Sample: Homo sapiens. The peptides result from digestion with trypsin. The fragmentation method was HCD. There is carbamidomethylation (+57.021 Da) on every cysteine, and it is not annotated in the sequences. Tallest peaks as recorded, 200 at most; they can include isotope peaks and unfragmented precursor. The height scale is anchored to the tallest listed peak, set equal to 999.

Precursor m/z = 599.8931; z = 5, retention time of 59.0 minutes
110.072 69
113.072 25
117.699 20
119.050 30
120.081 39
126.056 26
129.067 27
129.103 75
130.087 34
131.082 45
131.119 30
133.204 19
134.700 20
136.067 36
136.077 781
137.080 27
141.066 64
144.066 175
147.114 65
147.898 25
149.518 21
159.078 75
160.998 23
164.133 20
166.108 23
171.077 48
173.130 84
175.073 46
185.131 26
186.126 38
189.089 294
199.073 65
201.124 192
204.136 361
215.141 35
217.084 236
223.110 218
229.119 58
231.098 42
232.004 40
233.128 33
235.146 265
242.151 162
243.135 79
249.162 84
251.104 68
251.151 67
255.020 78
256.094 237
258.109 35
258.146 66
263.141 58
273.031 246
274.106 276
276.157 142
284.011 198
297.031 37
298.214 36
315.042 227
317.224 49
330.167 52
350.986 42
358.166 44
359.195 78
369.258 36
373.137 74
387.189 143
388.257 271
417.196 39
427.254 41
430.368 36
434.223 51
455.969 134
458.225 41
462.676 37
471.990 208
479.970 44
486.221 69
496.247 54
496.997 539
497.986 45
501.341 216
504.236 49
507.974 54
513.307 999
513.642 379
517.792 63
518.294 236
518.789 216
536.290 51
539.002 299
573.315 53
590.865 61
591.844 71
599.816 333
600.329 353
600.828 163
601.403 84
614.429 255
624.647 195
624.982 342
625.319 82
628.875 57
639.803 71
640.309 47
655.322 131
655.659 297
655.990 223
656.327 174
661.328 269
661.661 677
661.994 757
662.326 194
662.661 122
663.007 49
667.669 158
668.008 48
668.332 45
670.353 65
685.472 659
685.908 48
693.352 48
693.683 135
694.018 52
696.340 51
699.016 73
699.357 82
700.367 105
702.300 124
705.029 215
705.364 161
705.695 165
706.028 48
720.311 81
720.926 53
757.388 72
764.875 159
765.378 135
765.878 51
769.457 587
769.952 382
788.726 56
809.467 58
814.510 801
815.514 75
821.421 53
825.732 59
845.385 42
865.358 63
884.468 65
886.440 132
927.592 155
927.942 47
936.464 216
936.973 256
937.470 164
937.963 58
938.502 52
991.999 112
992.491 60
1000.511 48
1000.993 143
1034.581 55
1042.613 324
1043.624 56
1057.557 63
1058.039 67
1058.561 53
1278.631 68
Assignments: immonium Y = 136.077, y15+++ isotope = 624.982, a2 = 189.089, y15++ isotope = 936.973, b2 = 217.084, y15++ = 936.464, y17+++ = 705.029, y15+++ = 624.647, y17+++ 2nd isotope = 705.695, y15++ 2nd isotope = 937.470, y17+++ isotope = 705.364, y12++ = 764.875, y3-H2O = 387.189, y2 = 276.157, y12++ isotope = 765.378, b7-H2O = 702.300, y15+++ 2nd isotope = 625.319, b7 = 720.311, y1-H2O = 129.103, b4-H2O = 373.137, y6 = 757.388, y10++ = 639.803, b5-H2O = 486.221, immonium H = 110.072, y2-H2O = 258.146, y5 = 670.353, b2-H2O = 199.073, y1 = 147.114, b8-H2O = 865.358, y13++ = 821.421, internal-SLE = 330.167, y7-H2O++ = 434.223, y11++ = 696.340, y12++ 2nd isotope = 765.878, b5 = 504.236, y17+++ 3rd isotope = 706.028, y16++ = 1000.511, y10++ isotope = 640.309, y15-NH3++ = 927.942, y1-NH3 = 130.087, immonium Y isotope = 137.080
Peptide matches:
- DTSSLESYLQTELHLYTEQSHKEEK (0.99)
Elemental formula: C129H199N33O49
Calculated monoisotopic mass: 2994.4094 Da
Error: +6.6 ppm
Intensity explained: 23%
Bond coverage: 14 of 24
Protein: Centromere/kinetochore protein zw10 homolog (ZW10, O43264)
Location: 194-218
Protein's organism: Homo sapiens
Neutral mass: 2994.429 Da